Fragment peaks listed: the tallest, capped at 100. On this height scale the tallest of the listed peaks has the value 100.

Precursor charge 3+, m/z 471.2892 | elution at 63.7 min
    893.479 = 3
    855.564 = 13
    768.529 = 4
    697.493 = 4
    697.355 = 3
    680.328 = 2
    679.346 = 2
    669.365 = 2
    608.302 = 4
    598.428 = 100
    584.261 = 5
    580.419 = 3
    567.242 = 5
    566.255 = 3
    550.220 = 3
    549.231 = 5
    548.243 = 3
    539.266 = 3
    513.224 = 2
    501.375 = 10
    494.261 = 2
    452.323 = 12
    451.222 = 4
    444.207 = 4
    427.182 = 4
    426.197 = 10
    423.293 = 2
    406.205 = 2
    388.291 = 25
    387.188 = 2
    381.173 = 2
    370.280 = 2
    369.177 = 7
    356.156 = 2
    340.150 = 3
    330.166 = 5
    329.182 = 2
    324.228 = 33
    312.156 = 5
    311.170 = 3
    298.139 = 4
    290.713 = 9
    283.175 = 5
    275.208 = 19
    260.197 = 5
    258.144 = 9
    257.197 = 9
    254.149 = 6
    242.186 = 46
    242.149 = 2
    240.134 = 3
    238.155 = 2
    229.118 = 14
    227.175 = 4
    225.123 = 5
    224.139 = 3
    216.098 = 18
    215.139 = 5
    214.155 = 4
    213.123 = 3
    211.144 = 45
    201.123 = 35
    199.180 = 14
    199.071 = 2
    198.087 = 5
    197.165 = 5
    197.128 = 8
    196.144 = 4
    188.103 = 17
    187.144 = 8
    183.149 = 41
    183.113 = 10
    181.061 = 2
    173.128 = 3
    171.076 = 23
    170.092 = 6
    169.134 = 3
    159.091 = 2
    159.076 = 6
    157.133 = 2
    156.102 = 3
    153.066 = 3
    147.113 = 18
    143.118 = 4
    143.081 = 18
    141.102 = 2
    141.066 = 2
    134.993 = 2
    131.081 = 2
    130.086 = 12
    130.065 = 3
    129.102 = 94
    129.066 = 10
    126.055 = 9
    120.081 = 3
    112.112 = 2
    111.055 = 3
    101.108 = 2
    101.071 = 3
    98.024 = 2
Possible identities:
* NTLDISAVPILKK: 0.99
Modifications: none; Precursor error: +0.8 ppm; Bond coverage: 11 of 12; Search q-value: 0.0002; Measured neutral mass: 1410.846 Da; Residues the ladder does not order: N1-T2
Peak annotations: {"598.428": "y5", "129.102": "y1-H2O", "324.228": "PIL internal", "388.291": "y3", "275.208": "y2", "147.113": "y1", "216.098": "b2", "188.103": "a2", "855.564": "y8", "130.086": "y1-NH3", "452.323": "PILK internal", "501.375": "y4", "426.197": "b4-H2O", "257.197": "y2-H2O", "258.144": "SAV internal", "312.156": "b3-NH3", "330.166": "TLD internal", "198.087": "b2-H2O", "768.529": "y7", "427.182": "b4-NH3", "444.207": "b4", "697.493": "y6", "893.479": "b9-H2O", "311.170": "b3-H2O", "240.134": "SAV-H2O internal", "697.355": "b7-H2O", "199.071": "b2-NH3", "370.280": "y3-H2O", "387.188": "DISA internal", "329.182": "b3", "423.293": "VPIL internal", "101.108": "imm. K"}

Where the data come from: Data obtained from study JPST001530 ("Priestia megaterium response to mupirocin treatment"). Taxonomy: Priestia megaterium NBRC 15308 = ATCC 14581. The sample: strain: NBRC 15308 (ATCC 14581). Enzyme used for proteolysis: trypsin. The mass spectrometer was Q Exactive.